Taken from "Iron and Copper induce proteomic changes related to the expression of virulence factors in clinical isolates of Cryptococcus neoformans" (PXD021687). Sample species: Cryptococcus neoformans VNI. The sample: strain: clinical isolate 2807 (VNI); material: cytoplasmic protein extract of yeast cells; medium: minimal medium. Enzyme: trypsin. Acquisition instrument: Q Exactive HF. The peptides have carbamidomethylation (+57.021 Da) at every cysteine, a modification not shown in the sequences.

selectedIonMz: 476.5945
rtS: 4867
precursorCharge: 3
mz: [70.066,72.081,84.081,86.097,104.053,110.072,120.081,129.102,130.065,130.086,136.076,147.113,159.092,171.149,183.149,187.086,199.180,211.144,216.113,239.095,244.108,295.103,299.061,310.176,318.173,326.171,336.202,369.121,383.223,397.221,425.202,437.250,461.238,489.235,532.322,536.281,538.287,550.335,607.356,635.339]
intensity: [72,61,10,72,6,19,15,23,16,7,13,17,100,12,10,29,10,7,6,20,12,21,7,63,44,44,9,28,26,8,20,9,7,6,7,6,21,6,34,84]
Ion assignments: [(147.113, "y1 +K"), (310.176, "y2 +Y"), (425.202, "y3 +D"), (538.287, "y4 +L"), (635.339, "y5 +P"), (318.173, "y5²⁺"), (336.202, "b3 +VVH"), (437.250, "b4 +T"), (550.335, "b5 +L"), (607.356, "b6 +G"), (397.221, "b7²⁺ +W"), (129.102, "y1-H2O"), (130.086, "y1-NH3"), (532.322, "b5-H2O"), (171.149, "a2"), (183.149, "internal PL-CO"), (211.144, "internal PL"), (216.113, "internal GW-CO"), (244.108, "internal GW"), (326.171, "internal PLD"), (489.235, "internal PLDY"), (70.066, "Imm-P"), (72.081, "Imm-V"), (84.081, "Imm-K-NH3"), (86.097, "Imm-L/I"), (110.072, "Imm-H"), (136.076, "Imm-Y"), (159.092, "Imm-W")]
Match: VVHTLGWPLDYK, 0.99
PTMs: none | Matched intensity: 81% | Backbone bonds with an ion: 9 of 11 | Protein match: Electron transfer flavoprotein-ubiquinone oxidoreductase (CNAG_00462, J9VJ18) | Neutral mass: 1426.762 Da | Residues the ladder does not order: V1-H3